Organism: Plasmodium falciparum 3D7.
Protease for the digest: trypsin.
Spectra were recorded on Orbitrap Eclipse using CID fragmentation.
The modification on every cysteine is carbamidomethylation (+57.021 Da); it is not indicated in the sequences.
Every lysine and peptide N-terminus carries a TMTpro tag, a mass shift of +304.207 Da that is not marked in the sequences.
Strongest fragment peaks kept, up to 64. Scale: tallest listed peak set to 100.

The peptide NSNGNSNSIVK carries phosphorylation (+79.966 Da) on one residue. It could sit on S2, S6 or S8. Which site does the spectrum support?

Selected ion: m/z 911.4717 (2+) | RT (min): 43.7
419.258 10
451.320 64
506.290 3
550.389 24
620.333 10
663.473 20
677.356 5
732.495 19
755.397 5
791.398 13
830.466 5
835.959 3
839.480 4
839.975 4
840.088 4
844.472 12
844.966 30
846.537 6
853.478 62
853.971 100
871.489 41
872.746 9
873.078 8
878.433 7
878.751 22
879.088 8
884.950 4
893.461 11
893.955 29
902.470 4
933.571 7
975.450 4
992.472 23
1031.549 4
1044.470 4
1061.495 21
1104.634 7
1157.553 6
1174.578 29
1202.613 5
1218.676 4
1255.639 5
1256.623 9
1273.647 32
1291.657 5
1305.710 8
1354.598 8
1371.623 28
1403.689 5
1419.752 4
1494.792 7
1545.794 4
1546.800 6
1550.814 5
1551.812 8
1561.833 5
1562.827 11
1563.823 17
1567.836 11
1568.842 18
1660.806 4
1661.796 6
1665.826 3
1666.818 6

With the modification at S8, the peptide reads NSNGNSNS[Phospho]IVK. ion(s): y4 at 830.466, b6 at 878.433 and b7 at 992.472 | fits: S8 | does not fit: S6. The modification must be on S8, not on S2, to fit b3 at 620.333, b5 at 791.398 and b7 at 992.472.

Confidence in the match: 0.99
Assignments: 419.258 b1 | 451.320 y1 | 506.290 b2 | 550.389 y2 | 620.333 b3 | 663.473 y3 | 677.356 b4 | 732.495 y4-H3PO4 | 791.398 b5 | 830.466 y4 | 846.537 y5-H3PO4 | 878.433 b6 | 902.470 prec-H2O^2+ | 933.571 y6-H3PO4 | 975.450 b7-NH3 | 992.472 b7 | 1031.549 y6 | 1061.495 b8-H3PO4 | 1104.634 y8-H3PO4 | 1174.578 b9-H3PO4 | 1202.613 y8 | 1218.676 y9-H3PO4 | 1273.647 b10-H3PO4 | 1305.710 y10-H3PO4 | 1354.598 b10-NH3 | 1371.623 b10 | 1403.689 y10